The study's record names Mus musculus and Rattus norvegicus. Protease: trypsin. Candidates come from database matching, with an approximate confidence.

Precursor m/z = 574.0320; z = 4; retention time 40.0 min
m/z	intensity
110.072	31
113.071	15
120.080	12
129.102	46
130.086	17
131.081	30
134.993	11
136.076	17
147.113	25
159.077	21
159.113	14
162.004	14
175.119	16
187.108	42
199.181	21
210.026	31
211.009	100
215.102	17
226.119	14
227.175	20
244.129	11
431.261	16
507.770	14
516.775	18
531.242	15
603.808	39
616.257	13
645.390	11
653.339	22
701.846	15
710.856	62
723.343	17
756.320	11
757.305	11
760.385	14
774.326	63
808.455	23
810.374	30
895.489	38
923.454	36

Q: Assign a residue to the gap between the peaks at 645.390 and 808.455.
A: Here the gap is 163.065, a match for tyrosine (Y) with its residue mass of 163.063.

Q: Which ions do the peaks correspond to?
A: imm(H) = 110.072, y(1)-H2O = 129.102, y(1)-NH3 = 130.086, a(2) = 131.081, imm(Y) = 136.076, y(1) = 147.113, b(2) = 159.077, y(3)(2+) = 159.113, int VS = 187.108, int DV = 215.102, int DK = 244.129, y(4) = 431.261, y(9)-H2O(2+) = 507.770, y(9)(2+) = 516.775, b(5) = 531.242, y(11)(2+) = 603.808, y(6) = 645.390, y(12)(2+) = 653.339, y(13)-H2O(2+) = 701.846, y(13)(2+) = 710.856, b(7)-H2O = 756.320, b(7)-NH3 = 757.305, y(14)(2+) = 760.385, b(7) = 774.326, y(7) = 808.455, y(8) = 895.489

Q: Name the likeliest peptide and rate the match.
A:
  GTDKEQDVDVSSHSYTINGLK (confidence 90%)

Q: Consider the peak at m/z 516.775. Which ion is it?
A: Identity of m/z 516.775: y(9)(2+) - the last 9 residues (HSYTINGLK), charge 2+.

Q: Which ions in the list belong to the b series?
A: b2, b5 and b7.